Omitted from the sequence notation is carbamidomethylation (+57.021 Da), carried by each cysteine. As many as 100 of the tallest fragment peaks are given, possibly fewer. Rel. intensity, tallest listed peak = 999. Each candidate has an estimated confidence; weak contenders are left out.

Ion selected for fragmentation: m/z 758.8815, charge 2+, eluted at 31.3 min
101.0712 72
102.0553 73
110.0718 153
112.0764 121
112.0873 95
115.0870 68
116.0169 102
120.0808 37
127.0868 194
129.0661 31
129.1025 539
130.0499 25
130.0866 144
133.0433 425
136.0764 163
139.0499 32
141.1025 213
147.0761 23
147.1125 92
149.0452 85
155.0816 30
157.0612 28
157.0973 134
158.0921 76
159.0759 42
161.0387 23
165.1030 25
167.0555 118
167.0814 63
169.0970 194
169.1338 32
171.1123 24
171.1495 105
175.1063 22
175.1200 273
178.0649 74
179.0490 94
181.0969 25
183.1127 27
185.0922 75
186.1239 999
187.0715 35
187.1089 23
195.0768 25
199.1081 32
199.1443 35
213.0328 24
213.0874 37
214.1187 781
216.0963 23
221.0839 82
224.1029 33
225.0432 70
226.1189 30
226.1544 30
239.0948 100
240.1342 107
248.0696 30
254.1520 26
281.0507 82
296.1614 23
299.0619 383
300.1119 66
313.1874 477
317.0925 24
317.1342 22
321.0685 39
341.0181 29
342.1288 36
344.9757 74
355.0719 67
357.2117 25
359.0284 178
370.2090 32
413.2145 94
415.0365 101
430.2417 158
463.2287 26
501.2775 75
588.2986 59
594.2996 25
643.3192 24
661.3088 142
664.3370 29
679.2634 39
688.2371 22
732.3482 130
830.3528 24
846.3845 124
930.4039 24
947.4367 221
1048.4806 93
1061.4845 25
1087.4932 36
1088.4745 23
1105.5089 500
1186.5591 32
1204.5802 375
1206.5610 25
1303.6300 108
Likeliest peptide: NVVVGTTNACAPSAR
Match probability: 99%
Other possibilities: none
Bonds covered: 11 of 14
Precursor neutral mass: 1515.748 Da
Fragment ions: a2 186.1239; b2 214.1187; internal-VG-CO 129.1025; y11 1105.5089; b3 313.1874; C(cam) immonium 133.0433; y12 1204.5802; y1 175.1200; y9 947.4367; internal-AP-CO 141.1025; internal-AP 169.0970; y4 430.2417; y6 661.3088; internal-VG 157.0973; y7 732.3482; y8 846.3845; y13 1303.6300; internal-VV-CO 171.1495; R-NH3 immonium 112.0873; y4-NH3 413.2145; y10 1048.4806; y1-NH3 158.0921; y5 501.2775; internal-PS 185.0922; internal-PS-H2O 167.0814; internal-GT 159.0759; y11-H2O 1087.4932; internal-VV 199.1443; y12-H2O 1186.5591; internal-VVGT 357.2117; y9-NH3 930.4039; y13-H2O^2 643.3192; y11-NH3 1088.4745; b3-NH3 296.1614; internal-TN 216.0963

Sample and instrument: organism=Homo sapiens. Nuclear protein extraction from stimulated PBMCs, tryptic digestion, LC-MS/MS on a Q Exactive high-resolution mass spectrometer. Experimental condition: material: peripheral blood mononuclear cells; treatment: inflammatory stimulation; extract: nuclear proteins; method: Q Exactive LC-MS/MS. MS2 fragmentation method: HCD.